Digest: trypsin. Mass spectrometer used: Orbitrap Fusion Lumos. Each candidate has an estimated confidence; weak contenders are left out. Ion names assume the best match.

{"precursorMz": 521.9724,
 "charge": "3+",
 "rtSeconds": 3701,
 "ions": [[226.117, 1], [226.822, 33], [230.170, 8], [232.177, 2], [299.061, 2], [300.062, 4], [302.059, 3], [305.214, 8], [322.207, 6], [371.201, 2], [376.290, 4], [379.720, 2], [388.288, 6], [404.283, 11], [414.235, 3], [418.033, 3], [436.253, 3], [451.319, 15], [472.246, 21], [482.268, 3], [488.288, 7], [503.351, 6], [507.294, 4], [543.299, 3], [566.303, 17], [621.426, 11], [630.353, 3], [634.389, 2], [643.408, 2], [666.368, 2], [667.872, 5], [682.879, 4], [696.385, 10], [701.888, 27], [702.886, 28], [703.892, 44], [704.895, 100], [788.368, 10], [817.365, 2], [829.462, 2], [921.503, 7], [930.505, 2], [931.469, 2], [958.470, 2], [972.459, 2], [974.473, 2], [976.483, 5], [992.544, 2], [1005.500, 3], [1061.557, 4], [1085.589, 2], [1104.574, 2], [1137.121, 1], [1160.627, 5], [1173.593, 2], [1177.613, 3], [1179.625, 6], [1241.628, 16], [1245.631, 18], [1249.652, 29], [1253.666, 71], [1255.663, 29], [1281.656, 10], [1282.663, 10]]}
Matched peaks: -
Putative peptide: none found